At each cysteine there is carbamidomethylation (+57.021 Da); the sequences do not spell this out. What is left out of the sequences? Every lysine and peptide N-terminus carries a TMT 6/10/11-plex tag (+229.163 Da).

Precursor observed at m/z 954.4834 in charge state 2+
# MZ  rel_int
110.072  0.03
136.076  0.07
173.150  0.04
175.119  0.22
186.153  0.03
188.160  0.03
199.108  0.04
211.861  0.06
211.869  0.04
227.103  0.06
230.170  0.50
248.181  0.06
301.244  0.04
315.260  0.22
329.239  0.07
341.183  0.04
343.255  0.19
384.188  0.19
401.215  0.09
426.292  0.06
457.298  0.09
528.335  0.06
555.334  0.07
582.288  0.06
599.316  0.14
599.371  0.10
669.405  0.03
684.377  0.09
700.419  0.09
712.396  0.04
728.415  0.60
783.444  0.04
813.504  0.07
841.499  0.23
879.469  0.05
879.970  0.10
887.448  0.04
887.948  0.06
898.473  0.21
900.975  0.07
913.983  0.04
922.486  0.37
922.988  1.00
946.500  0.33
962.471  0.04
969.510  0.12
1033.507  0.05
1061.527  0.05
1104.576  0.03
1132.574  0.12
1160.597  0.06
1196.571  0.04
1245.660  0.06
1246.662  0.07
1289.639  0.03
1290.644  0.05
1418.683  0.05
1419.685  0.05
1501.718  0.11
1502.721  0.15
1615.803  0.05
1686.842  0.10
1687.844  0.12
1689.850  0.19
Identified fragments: immonium Y at 136.08, y1 at 175.12, tag ion at 230.17, a1 at 315.26, b1 at 343.26, y3-NH3 at 384.19, y3 at 401.22, b2-CH4SO at 426.29, b3-CH4SO at 555.33, y5-NH3 at 582.29, y5 at 599.32, b4-CH4SO at 684.38, y6 at 712.40, b5-CH4SO at 783.44, b6-CH4SO at 898.47, p-CH4SO^2 at 922.49, y8 at 946.50, b6 at 962.47, b7-CH4SO at 969.51, b7 at 1033.51, y9 at 1061.53, b8-CH4SO at 1132.57, y10 at 1160.60, b8 at 1196.57, b9-CH4SO at 1245.66, b9-CH4SO+i at 1246.66, y11 at 1289.64, y11+i at 1290.64, y12 at 1418.68, y12+i at 1419.69, y13-CH4SO at 1501.72, y13-CH4SO+i at 1502.72
Likeliest peptide: LM[Oxidation]EEVDAYIPTPER
Chance of being right: 99%
Chemical formula: C81[13C]4H135N18[15N]O28S | Error: -1.4 ppm | Explained intensity: 52% | Bond coverage: 11 of 13 | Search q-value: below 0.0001 | Source protein: Elongation factor Tu (tuf, P33171) | Residues: 202-215 | Organism: Synechococcus elongatus | Neutral mass: 1906.952 Da

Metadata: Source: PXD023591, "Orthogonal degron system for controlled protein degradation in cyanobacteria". Sample: Synechococcus elongatus PCC 7942 = FACHB-805. The sample: strain: PCC 7942; method: TMT labelling, nanoLC-MS/MS Q Exactive HF-X, HCD DDA; mixed conditions: uninduced, 2 h induced, 4 h induced degron system (3 replicates each). Cleavage enzyme: trypsin.